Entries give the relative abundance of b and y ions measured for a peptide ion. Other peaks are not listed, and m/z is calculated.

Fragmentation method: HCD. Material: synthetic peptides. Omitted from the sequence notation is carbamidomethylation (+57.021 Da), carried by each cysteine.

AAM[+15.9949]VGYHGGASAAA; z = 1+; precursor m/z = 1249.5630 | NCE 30
290.117 90 b3
446.207 140 b5
609.270 100 b6
641.300 999 y8
746.329 500 b7
803.350 210 b8
804.363 170 y9
860.372 140 b9
861.385 320 y10
960.453 190 y11
1018.441 200 b11
1089.478 400 b12
1160.515 280 b13

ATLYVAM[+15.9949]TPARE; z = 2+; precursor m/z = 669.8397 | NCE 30
173.092 130 b2
286.176 170 b3
304.162 30 y2
360.671 10 y6++
375.199 20 y3
396.189 40 y7++
445.724 40 y8++
449.239 210 b4
472.251 290 y4
527.255 50 y9++
548.308 50 b5
573.299 230 y5
583.797 30 y10++
619.345 20 b6
720.334 310 y6
791.372 999 y7
890.440 669 y8
1035.518 20 b10
1053.503 410 y9
1166.587 80 y10

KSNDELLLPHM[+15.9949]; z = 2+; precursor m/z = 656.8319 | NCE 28
166.053 130 y1
216.134 40 b2
303.112 210 y2
330.177 20 b3
400.165 999 y3
445.204 90 b4
513.249 160 y4
574.309 230 b10++
626.333 60 y5
687.331 80 b6
739.417 50 y6
800.415 220 b7
868.460 60 y7
913.499 539 b8
983.487 20 y8
1010.552 70 b9
1097.530 40 y9
1147.611 50 b10
1184.562 80 y10

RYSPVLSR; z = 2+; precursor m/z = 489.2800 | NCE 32
175.119 999 y1
302.166 70 b5++
320.172 90 b2
375.235 80 y3
407.204 190 b3
571.356 370 y5
603.325 769 b5
658.388 639 y6
716.409 629 b6
803.441 509 b7
821.452 949 y7

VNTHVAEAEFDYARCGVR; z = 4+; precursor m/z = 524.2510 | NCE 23
175.119 20 y1
214.119 80 b2
276.150 30 b5++
311.669 50 b6++
359.693 50 y6++
376.190 70 b7++
381.850 110 y9+++
411.709 90 b8++
424.865 20 y10+++
441.224 200 y7++
448.544 30 y11+++
452.225 70 b4
476.230 90 b9++
491.558 10 y12+++
498.738 370 y8++
548.260 20 y14+++
549.764 20 b10++
551.294 60 b5
572.272 859 y9++
593.946 80 y15+++
622.331 60 b6
627.628 450 y16+++
636.793 370 y10++
665.643 999 y17+++
672.312 380 y11++
736.833 170 y12++
751.373 160 b7
772.352 140 y13++
821.886 60 y14++
822.410 130 b8
890.415 20 y15++
951.453 80 b9

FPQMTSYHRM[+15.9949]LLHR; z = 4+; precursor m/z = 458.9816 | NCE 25
175.119 100 y1
245.128 57 b2
312.178 43 y2
326.852 14 y7+++
373.187 14 b3
410.217 14 y9+++
421.245 29 y6++
443.900 57 y10+++
487.580 86 y11+++
489.774 128 y7++
530.266 100 y12+++
562.617 999 y13+++
571.306 57 y8++
614.822 143 y9++
665.346 128 y10++
730.866 200 y11++
794.895 100 y12++

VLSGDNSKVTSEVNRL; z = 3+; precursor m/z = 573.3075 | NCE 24
132.102 40 y1
213.160 190 b2
300.192 20 b3
402.246 20 y3
501.314 30 y4
566.820 10 y10++
623.841 20 y11++
630.357 20 y5
681.355 20 y12++
709.865 80 y13++
717.389 40 y6
753.381 999 y14++
801.410 20 b8
809.923 120 y15++
818.437 50 y7
900.479 10 b9
917.505 30 y8

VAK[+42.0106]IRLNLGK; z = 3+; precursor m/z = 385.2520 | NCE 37
147.113 579 y1
171.113 210 b2
204.134 999 y2
317.218 200 y3
341.218 80 b3
350.727 30 y6++
407.269 120 y7++
431.261 70 y4
492.322 190 y8++
527.840 240 y9++
544.345 60 y5
610.404 100 b5
700.446 190 y6
813.531 390 y7
837.531 200 b7
983.636 50 y8